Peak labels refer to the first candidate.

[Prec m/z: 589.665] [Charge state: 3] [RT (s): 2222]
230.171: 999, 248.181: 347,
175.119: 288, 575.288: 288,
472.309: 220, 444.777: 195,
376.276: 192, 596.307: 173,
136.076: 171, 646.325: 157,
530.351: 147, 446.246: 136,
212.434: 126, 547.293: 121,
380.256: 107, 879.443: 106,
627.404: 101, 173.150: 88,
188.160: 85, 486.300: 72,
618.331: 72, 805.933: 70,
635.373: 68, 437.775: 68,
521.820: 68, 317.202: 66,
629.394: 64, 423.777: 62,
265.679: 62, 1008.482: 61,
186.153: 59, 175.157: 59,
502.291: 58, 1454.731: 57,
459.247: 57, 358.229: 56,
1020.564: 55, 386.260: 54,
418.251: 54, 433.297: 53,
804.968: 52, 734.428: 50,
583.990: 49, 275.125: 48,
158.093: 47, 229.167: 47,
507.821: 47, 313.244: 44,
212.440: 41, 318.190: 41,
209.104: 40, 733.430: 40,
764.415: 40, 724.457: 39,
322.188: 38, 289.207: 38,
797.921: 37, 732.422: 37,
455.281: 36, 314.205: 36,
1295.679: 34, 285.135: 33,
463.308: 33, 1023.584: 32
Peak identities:
- imm Y, 136.08
- y(1)-NH3, 158.09
- y(1), 175.12
- whole tag, 230.17
- b(3)²⁺, 318.19
- y(4)²⁺, 380.26
- y(5)²⁺, 444.78
- b(2)-NH3, 455.28
- b(2), 472.31
- y(6)²⁺, 502.29
- p-NH3³⁺, 583.99
- y(3)-NH3, 629.39
- b(3), 635.37
- b(4), 764.42
- b(5), 879.44
- b(6), 1008.48
- y(8), 1295.68
Match: NK(tmt)YEDEINK(tmt)R - 0.99
Chemical formula: C71[13C]8H129N19[15N]2O24
Backbone bonds with an ion: 6 of 9
Neutral mass: 1765.973 Da

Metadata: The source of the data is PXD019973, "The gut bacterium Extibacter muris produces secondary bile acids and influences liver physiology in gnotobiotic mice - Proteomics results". This one is from Mus musculus. Conditions of this sample: material: liver. For digestion, trypsin was used. The experiment used Q Exactive HF as its mass spectrometer.